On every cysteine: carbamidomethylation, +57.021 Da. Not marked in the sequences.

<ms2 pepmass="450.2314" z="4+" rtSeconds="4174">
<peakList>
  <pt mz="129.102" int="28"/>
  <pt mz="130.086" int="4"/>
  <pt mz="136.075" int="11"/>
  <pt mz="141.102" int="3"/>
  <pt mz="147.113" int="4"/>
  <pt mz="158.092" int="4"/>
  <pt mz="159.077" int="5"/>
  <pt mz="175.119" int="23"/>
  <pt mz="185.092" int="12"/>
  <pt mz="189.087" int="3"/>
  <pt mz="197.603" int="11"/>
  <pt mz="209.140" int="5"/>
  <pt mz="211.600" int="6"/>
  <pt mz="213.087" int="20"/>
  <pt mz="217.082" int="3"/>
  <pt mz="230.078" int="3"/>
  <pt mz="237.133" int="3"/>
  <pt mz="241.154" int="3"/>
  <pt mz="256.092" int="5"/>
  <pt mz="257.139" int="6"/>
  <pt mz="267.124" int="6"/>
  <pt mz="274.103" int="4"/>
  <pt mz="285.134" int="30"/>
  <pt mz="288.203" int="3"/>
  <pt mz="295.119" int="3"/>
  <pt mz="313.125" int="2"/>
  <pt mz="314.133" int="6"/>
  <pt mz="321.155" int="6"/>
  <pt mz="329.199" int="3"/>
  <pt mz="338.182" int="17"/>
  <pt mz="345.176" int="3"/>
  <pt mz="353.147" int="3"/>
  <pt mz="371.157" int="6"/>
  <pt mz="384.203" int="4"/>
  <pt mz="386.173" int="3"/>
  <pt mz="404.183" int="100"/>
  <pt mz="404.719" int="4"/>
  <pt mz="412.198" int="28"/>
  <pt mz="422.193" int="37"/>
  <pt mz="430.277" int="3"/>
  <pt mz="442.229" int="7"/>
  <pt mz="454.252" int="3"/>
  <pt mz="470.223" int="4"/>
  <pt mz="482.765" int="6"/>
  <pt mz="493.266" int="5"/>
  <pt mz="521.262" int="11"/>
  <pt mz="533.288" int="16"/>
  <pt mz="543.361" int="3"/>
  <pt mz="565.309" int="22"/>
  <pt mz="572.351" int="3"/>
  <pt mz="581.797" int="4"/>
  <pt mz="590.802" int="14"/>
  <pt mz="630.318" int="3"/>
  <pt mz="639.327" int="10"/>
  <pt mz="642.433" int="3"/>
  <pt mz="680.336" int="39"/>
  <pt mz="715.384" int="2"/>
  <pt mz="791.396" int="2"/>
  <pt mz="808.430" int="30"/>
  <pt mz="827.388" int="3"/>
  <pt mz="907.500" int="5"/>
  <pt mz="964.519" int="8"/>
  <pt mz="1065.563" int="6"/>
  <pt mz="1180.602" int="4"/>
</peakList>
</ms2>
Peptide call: HFHVPDTGVKDNIYR (99%)
Modifications: none | Formula: C81H120N24O23 | Theoretical neutral mass: 1796.8958 Da | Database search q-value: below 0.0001 | Protein match: Actin-binding LIM protein 2 (Ablim2, Q8BL65) | Protein's organism: Mus musculus | Neutral mass: 1796.896 Da | Stretches of unproven order: H1-F2, N12-I13
Assigned peaks: 136.08 [Y immonium] | 158.09 [y(1)-NH3] | 159.08 [int TG] | 175.12 [y(1)] | 185.09 [int PD-CO] | 189.09 [int DT-CO] | 209.14 [int HV-CO] | 211.60 [b(3) 2+] | 213.09 [int PD] | 217.08 [int DT] | 230.08 [int DN] | 237.13 [int HV] | 256.09 [int DTG-H2O] | 257.14 [a(2)] | 267.12 [b(2)-H2O] | 274.10 [int DTG] | 285.13 [b(2)] | 314.13 [int PDT] | 321.16 [y(2)-NH3] | 338.18 [y(2)] | 371.16 [int PDTG] | 384.20 [int FHV] | 404.18 [b(3)-H2O] | 404.72 [y(6) 2+] | 422.19 [b(3)] | 454.25 [y(7) 2+] | 470.22 [int PDTGV] | 482.77 [y(8) 2+] | 493.27 [a(4)] | 521.26 [b(4)] | 533.29 [y(9) 2+] | 565.31 [y(4)] | 581.80 [y(10)-H2O 2+] | 590.80 [y(10) 2+] | 630.32 [y(11)-H2O 2+] | 639.33 [y(11) 2+] | 680.34 [y(5)] | 808.43 [y(6)] | 907.50 [y(7)] | 964.52 [y(8)] | 1065.56 [y(9)] | 1180.60 [y(10)]

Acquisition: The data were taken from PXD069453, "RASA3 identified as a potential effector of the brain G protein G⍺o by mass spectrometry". The sample under study is from Mus musculus. Proteolytic enzyme: trypsin. Instrument: Q Exactive Plus (fragmentation by HCD).